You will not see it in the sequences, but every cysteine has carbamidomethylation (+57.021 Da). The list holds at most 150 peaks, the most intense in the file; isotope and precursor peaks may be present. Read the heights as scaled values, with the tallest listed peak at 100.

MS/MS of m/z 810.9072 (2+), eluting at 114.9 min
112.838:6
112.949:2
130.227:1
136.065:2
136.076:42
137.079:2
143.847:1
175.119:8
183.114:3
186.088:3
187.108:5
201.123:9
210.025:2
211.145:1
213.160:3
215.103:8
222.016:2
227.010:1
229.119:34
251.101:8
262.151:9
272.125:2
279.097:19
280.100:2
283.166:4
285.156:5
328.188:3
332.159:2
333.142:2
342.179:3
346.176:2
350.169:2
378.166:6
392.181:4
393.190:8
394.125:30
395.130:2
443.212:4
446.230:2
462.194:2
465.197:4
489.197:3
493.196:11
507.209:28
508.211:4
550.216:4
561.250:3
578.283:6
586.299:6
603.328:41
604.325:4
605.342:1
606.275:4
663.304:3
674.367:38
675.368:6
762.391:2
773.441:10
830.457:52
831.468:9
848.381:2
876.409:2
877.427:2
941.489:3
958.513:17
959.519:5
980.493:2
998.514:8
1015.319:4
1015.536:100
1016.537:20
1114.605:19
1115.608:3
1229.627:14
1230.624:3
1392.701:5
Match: IDYDVGQGVAPLMSR (prob. 0.99)
Mods: none; Calculated mass: 1619.7977 Da; Explained intensity: 88%; Cleavages seen: 12 of 14; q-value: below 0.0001; From protein: Superoxide dismutase, putative (LtaPh_3027600, A0A640KMR3); Precursor neutral mass: 1619.800 Da; Residues the ladder does not order: I1-D2, P11-L12
Explained peaks:
175.119,y1
262.151,y2
393.190,y3
603.328,y5
674.367,y6
773.441,y7
830.457,y8
958.513,y9
1015.536,y10
1114.605,y11
1229.627,y12
1392.701,y13
229.119,b2
392.181,b3
507.209,b4
606.275,b5
663.304,b6
848.381,b8
586.299,y5-NH3
941.489,y9-NH3
998.514,y10-NH3
489.197,b4-H2O
201.123,a2
578.283,a5
186.088,internal-GQ
187.108,internal-DV-CO
211.145,internal-PL
215.103,internal-DV
251.101,internal-DY-CO
272.125,internal-DVG
279.097,internal-DY
285.156,internal-VGQ
342.179,internal-VGQG
378.166,internal-YDV
394.125,internal-DYD
493.196,internal-DYDV
136.076,imm Y
137.079,imm Y 13C
280.100,internal-DY 13C
395.130,internal-DYD 13C
508.211,b4 13C
675.368,y6 13C
959.519,y9 13C
1016.537,y10 13C
1115.608,y11 13C
1230.624,y12 13C

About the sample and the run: Species in the dataset: Leishmania tarentolae and Trypanosoma cruzi cruzi. The sample was digested using trypsin. Spectra from Q Exactive, fragmentation method HCD.